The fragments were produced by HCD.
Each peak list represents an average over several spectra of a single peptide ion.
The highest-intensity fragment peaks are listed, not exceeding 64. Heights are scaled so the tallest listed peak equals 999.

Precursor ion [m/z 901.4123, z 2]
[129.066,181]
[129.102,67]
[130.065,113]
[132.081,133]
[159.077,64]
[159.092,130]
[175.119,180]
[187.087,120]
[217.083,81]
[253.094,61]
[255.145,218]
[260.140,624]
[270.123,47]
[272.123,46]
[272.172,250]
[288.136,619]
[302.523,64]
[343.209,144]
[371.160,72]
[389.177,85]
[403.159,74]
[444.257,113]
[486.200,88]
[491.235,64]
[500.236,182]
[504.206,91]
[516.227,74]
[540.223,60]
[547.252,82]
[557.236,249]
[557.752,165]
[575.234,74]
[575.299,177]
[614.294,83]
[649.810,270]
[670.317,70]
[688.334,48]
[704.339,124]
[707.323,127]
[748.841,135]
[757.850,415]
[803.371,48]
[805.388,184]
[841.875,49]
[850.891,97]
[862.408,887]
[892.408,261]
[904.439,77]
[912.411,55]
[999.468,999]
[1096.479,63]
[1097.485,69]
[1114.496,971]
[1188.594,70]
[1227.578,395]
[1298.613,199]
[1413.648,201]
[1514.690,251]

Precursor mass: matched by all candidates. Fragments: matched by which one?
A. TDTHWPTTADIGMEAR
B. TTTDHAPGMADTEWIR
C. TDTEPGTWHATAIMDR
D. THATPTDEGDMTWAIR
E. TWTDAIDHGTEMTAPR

E; TWTDAIDHGTEMTAPR. Number of matched b and y ions: 4 for A, 3 for B, 4 for C, 3 for D and 24 for E.

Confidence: almost certain
Peak identities:
* 175.12 = y1
* 272.17 = y2
* 343.21 = y3
* 444.26 = y4
* 575.30 = y5
* 704.34 = y6
* 805.39 = y7
* 862.41 = y8
* 999.47 = y9
* 500.24 = y9++
* 1114.50 = y10
* 557.75 = y10++
* 1227.58 = y11
* 614.29 = y11++
* 1298.61 = y12
* 649.81 = y12++
* 1413.65 = y13
* 707.32 = y13++
* 1514.69 = y14
* 757.85 = y14++
* 850.89 = y15++
* 288.14 = b2
* 504.21 = b4
* 688.33 = b6
* 255.15 = y2-NH3
* 491.24 = y9-H2O++
* 1096.48 = y10-H2O
* 748.84 = y14-H2O++
* 841.88 = y15-H2O++
* 270.12 = b2-H2O
* 486.20 = b4-H2O
* 557.24 = b5-H2O
* 670.32 = b6-H2O
* 260.14 = a2
* 892.41 = prec-H2O++
* 159.08 = internal-GT
* 217.08 = internal-TD
* 253.09 = internal-DH
* 403.16 = internal-WTD
* 159.09 = imm W
* 1097.49 = y10-H2O isotope